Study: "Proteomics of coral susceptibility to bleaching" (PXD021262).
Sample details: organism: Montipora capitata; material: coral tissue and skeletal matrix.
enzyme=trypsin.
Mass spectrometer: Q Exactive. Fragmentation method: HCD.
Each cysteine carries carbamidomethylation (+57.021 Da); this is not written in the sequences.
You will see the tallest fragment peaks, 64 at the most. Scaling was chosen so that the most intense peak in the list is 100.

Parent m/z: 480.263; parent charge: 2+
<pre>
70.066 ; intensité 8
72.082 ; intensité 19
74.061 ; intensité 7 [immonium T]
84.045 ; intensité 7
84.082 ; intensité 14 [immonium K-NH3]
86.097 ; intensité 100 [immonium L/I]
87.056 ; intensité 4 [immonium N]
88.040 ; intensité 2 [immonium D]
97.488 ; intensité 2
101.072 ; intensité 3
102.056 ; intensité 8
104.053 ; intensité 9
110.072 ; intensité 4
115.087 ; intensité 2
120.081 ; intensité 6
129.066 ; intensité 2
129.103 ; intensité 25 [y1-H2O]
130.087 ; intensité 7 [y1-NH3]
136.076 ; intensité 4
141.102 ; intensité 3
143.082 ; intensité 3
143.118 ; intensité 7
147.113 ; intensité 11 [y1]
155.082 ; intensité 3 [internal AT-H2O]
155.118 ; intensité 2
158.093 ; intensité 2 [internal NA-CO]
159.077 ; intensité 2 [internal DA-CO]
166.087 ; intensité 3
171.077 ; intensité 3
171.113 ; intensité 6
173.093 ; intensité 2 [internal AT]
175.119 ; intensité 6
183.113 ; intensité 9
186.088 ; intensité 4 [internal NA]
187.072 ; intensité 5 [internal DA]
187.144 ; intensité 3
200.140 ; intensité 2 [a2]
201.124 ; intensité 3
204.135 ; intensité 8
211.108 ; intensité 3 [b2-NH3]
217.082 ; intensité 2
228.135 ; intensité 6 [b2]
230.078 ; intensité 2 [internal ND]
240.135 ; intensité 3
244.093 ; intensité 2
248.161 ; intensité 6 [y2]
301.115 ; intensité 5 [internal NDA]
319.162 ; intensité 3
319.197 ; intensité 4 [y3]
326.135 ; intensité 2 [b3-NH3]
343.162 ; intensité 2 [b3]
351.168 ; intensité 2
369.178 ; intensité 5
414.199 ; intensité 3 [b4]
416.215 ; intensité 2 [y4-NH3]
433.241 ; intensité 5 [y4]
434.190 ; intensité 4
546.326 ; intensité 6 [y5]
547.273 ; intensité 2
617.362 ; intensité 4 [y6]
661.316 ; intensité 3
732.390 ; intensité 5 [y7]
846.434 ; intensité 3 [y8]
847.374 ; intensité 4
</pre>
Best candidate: LNDALNATK (0.99)
Molecular formula: C40H70N12O15
Monoisotopic mass: 958.5084 Da
Share of listed intensity explained: 61%
Backbone bonds with an ion: 8 of 8
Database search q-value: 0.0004
Residues the ladder does not order: none